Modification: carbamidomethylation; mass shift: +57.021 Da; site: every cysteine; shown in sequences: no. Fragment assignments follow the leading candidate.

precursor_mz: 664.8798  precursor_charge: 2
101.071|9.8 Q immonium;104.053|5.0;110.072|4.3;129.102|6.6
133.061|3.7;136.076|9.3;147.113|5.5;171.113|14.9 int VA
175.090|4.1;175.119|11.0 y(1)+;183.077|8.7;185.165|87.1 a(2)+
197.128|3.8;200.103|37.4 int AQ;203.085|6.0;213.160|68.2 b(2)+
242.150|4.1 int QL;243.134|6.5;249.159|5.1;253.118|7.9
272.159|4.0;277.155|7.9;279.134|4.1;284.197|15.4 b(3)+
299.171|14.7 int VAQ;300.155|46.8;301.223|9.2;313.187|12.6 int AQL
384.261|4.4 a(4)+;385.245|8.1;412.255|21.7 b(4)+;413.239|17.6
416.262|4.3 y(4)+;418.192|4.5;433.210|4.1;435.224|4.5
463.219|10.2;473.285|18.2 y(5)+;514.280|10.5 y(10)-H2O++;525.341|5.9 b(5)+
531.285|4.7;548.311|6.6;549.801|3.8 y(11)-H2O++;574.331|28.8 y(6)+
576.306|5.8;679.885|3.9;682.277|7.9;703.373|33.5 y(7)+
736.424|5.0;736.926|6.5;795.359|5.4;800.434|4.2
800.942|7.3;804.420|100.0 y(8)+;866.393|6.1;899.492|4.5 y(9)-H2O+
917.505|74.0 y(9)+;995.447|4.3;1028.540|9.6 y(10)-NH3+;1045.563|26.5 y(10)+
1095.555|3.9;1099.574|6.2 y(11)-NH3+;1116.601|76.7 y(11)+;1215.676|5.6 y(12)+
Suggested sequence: IVAQLTETGGALR, 0.99
Formula: C57H101N17O19; Error: -0.7 ppm; Bonds covered: 10 of 12; Measured neutral mass: 1327.745 Da; Stretches of unproven order: G10-L12

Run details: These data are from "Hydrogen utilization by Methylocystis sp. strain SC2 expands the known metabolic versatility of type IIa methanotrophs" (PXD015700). The origin of the sample is Methylocystis hydrogenophila. Experimental condition: strain: SC2; material: cells. Proteins were subjected to digestion with trypsin. Instrument of acquisition: Q Exactive.